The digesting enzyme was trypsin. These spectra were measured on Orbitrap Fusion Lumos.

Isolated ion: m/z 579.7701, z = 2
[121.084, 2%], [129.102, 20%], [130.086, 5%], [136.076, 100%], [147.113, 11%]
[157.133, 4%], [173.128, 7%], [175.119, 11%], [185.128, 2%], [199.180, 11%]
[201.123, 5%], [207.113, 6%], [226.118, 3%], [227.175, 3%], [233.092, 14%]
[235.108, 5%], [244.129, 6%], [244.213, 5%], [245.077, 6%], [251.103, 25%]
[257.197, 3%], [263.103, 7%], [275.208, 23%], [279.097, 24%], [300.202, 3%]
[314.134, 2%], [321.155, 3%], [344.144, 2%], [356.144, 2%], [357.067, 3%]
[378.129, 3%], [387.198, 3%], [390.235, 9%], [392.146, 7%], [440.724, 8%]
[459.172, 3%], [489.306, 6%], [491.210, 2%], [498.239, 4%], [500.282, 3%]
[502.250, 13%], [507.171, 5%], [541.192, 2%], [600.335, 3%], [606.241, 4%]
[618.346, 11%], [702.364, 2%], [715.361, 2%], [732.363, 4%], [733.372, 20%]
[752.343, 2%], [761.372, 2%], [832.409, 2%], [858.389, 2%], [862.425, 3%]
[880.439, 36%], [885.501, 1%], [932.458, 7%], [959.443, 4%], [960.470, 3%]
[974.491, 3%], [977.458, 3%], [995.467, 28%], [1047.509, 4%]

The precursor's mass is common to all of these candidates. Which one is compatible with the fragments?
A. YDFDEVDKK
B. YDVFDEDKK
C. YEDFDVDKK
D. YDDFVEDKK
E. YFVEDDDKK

A, i.e. YDFDEVDKK.

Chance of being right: 99%
Fragment annotation: 129.10 = y(1)-H2O, 130.09 = y(1)-NH3, 136.08 = immonium Y, 147.11 = y(1), 235.11 = int. DF-CO, 244.13 = int. DK, 245.08 = int. DE, 251.10 = a(2), 257.20 = y(2)-H2O, 263.10 = int. DF, 275.21 = y(2), 279.10 = b(2), 344.14 = int. DEV, 378.13 = int. DFD, 390.24 = y(3), 392.15 = int. FDE, 440.72 = y(7)²⁺, 459.17 = int. DEVD, 489.31 = y(4), 491.21 = int. FDEV, 498.24 = y(8)²⁺, 507.17 = int. DFDE, 541.19 = b(4), 600.34 = y(5)-H2O, 618.35 = y(5), 715.36 = y(6)-H2O, 733.37 = y(6), 862.43 = y(7)-H2O, 880.44 = y(7), 977.46 = y(8)-H2O, 995.47 = y(8)